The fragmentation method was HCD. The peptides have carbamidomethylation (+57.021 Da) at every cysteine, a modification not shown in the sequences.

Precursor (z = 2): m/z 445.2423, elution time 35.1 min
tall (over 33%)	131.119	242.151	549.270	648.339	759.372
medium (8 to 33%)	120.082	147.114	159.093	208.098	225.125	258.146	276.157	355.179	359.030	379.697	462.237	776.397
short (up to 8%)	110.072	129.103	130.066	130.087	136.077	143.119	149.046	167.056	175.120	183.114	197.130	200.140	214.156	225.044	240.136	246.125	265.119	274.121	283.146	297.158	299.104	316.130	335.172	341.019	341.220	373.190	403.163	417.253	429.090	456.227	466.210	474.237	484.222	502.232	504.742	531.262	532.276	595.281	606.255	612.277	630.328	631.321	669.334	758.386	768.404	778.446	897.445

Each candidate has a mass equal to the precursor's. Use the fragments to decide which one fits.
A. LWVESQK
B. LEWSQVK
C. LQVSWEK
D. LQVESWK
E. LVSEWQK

C

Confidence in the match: 0.99
Peak labels:
mz,ion
147.114,y1
276.157,y2
462.237,y3
549.270,y4
648.339,y5
776.397,y6
242.151,b2
341.220,b3
129.103,y1-H2O
130.087,y1-NH3
258.146,y2-H2O
531.262,y4-H2O
630.328,y5-H2O
758.386,y6-H2O
759.372,y6-NH3
379.697,y6-H2O^2
225.125,b2-NH3
214.156,a2
246.125,internal-SW-CO
274.121,internal-SW
316.130,internal-WE
355.179,internal-VSW-H2O
373.190,internal-VSW
403.163,internal-SWE
502.232,internal-VSWE
159.093,immonium W